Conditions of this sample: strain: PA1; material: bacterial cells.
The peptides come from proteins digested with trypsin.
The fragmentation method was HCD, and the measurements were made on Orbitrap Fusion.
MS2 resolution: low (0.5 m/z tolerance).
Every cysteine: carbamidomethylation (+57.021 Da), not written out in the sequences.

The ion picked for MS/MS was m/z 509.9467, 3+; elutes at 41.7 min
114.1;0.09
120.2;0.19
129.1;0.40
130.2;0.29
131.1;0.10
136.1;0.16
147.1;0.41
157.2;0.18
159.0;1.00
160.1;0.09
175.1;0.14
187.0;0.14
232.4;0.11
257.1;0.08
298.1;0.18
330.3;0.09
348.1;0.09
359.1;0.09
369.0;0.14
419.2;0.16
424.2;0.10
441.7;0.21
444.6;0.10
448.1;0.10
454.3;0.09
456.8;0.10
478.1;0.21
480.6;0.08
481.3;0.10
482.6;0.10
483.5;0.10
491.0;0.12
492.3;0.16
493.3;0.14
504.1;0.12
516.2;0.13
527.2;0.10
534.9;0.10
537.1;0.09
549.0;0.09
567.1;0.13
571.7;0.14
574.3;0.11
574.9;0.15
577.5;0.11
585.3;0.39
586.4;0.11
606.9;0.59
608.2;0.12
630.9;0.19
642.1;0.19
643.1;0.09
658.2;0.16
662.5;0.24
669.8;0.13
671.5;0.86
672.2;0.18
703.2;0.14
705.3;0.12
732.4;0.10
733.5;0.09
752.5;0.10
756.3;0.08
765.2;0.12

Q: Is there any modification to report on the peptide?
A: No modification to report.

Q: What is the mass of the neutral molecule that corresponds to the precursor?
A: (m/z − 1.00728) × 3 = 1526.818 Da.

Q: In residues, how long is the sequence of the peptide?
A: Residues: 14.

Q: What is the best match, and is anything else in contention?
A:
* SVEHRGGLDAFLVK 0.99

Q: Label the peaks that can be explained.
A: {"y1 +K": 147.1, "y3 +LV": 359.1, "y5 +AF": 577.5, "y11 2+": 606.9, "y12 2+ +E": 671.5, "b2 +SV": 187.0, "b11 2+": 585.3, "b12 2+ +L": 642.1, "y1-H2O": 129.1, "b3-H2O": 298.1, "a2": 159.0, "precursor-H2O 3+": 504.1, "Imm-F": 120.2}

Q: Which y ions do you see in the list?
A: y1, y3, y5, y11 and y12.